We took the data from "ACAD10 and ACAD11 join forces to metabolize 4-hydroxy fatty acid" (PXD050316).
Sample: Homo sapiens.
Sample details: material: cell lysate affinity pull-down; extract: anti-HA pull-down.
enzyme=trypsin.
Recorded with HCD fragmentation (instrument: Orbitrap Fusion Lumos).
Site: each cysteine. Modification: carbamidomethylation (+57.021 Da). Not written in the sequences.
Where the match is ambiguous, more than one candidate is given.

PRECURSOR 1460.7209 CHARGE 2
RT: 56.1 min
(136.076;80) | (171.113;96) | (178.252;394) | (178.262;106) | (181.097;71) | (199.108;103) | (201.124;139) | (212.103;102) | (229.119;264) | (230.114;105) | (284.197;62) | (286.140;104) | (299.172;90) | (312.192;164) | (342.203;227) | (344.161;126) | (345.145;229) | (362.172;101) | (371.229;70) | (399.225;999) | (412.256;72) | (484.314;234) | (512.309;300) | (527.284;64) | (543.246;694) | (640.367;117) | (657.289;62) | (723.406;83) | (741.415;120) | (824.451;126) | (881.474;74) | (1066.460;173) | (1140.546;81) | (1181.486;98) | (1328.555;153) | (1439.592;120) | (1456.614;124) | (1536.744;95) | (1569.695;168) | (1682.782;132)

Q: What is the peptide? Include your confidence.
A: DLLGIQTTGPLELLQFDHGQSNPTYY
P(correct): 0.99

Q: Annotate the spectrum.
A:
- y2, 345.15
- y4, 543.25
- y5, 657.29
- y9, 1066.46
- y10, 1181.49
- y11, 1328.56
- y12, 1456.61
- y13, 1569.70
- y14, 1682.78
- b2, 229.12
- b3, 342.20
- b4, 399.23
- b5, 512.31
- b6, 640.37
- b7, 741.42
- y12-NH3, 1439.59
- b7-H2O, 723.41
- b8-H2O, 824.45
- b9-H2O, 881.47
- a2, 201.12
- a4, 371.23
- a5, 484.31
- int LG, 171.11
- int PT-H2O, 181.10
- int PT, 199.11
- int NP, 212.10
- int QT, 230.11
- int LLG, 284.20
- int GIQ, 299.17
- int PTY-H2O, 344.16
- int PTY, 362.17
- int LGIQ, 412.26
- imm Y, 136.08

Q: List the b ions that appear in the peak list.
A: b2, b3, b4, b5, b6 and b7.

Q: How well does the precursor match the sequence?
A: Calculated m/z 1460.7218 implies an error of -0.6 ppm.

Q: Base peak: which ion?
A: The ion observed at m/z 399.225 is b4. It represents the first 4 residues (DLLG), charge 1+.

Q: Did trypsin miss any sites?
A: No missed cleavages.